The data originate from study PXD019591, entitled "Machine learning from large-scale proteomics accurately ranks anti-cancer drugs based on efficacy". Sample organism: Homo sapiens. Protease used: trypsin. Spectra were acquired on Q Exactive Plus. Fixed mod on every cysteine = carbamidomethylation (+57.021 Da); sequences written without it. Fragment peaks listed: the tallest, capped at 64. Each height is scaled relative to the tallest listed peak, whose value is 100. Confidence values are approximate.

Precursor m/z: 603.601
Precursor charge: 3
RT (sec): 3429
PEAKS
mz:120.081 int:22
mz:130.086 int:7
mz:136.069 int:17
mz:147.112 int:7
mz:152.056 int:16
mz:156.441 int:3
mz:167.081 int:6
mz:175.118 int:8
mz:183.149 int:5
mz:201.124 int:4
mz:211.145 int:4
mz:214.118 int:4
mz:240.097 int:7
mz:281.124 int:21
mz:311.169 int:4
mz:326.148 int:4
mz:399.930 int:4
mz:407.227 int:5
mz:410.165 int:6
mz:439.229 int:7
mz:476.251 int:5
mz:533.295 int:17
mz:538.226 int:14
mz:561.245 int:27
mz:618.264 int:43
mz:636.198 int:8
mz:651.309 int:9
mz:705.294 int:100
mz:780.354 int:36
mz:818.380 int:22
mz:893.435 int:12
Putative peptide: DS(+79.97)PQQLELLSGPCER (99%)
Molecular formula: C71H118N21O30PS
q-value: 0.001
Protein: Interferon alpha/beta receptor 2 (IFNAR2, P48551)
Peak labels: y(1) +R 175.118; y(4) +PCE 561.245; y(4)++ 281.124; y(5) +G 618.264; y(6) +S 705.294; y(7) +L 818.380; b(5) 636.198; b(4)-H3PO4 410.165; b(5)-H3PO4 538.226; b(6)-H3PO4 651.309; b(7)-H3PO4 780.354; b(8)-H3PO4 893.435; internal-LS 201.124